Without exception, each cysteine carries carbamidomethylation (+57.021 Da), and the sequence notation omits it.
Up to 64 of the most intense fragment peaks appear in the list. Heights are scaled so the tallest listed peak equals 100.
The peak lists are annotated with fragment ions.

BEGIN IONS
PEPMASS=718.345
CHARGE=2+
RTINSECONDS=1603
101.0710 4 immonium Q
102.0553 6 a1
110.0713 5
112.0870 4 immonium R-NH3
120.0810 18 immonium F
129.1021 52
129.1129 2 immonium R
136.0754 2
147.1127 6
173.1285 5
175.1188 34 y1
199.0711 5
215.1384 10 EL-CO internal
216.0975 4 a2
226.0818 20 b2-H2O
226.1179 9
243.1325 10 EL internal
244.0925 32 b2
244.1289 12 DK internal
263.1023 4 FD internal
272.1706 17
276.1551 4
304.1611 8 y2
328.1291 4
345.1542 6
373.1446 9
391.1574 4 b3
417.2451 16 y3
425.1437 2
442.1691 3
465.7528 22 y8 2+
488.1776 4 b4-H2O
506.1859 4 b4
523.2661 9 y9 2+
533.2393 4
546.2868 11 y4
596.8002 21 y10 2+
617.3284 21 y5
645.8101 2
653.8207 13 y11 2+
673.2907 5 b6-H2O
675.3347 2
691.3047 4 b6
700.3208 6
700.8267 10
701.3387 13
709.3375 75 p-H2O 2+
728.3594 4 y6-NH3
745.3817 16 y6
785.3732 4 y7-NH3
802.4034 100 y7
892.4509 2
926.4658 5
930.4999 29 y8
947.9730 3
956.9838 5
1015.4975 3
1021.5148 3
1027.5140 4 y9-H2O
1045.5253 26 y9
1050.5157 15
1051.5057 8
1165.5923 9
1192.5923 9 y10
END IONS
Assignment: ENFDKGQAELER
Chance of being right: 0.99
Chemical formula: C60H94N18O23; Calculated mass: 1434.6739 Da; Matched intensity: 72%; Bonds covered: 11 of 11; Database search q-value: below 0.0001; Observed mass: 1434.675 Da; Order taken from the database: none

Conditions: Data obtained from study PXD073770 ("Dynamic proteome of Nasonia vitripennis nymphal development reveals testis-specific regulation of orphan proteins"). The sample was taken from Nasonia vitripennis. enzyme=trypsin. These spectra were measured on Q Exactive HF.